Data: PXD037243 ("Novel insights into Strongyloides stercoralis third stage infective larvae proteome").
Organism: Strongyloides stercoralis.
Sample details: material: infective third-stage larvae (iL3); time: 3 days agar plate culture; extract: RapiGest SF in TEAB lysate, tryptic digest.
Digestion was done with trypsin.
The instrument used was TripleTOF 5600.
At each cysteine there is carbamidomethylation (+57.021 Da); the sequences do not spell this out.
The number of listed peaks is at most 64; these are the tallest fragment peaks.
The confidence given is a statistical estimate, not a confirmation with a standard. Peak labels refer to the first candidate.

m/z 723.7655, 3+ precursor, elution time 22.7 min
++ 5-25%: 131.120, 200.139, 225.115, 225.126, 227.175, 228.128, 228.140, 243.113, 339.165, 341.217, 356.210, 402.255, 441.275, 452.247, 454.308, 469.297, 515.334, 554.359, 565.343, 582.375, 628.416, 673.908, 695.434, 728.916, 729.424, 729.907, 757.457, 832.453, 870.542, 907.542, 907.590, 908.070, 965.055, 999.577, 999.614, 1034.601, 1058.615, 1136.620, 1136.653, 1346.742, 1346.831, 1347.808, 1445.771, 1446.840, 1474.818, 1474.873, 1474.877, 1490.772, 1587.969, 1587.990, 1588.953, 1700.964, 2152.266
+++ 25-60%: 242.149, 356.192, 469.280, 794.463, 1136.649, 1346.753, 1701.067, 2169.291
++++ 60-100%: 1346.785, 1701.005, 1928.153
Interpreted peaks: [(515.334, "y4"), (628.416, "y5 +L"), (757.457, "y6 +E"), (870.542, "y7 +I"), (999.577, "y8 +E"), (1136.649, "y9 +H"), (1346.785, "y11 +PI"), (1474.818, "y12 +Q"), (794.463, "y13^2 +I"), (1701.005, "y14 +I"), (907.542, "y15^2 +I"), (1928.153, "y16 +N"), (242.149, "b2 +LQ"), (356.192, "b3 +N"), (469.280, "b4 +I"), (695.434, "b6 +II"), (728.916, "y12-18^2"), (225.126, "b2-17"), (339.165, "b3-17"), (452.247, "b4-17"), (565.343, "b5-17"), (227.175, "int. II"), (341.217, "int. NII")]
Match: LQNIIIQPIHEIELILNR
Reliability: 99%
Intensity explained: 51%
Bonds covered: 12 of 17
Organism: Strongyloides stercoralis
Order not shown by the fragments: L1-Q2, P8-I9, I15-R18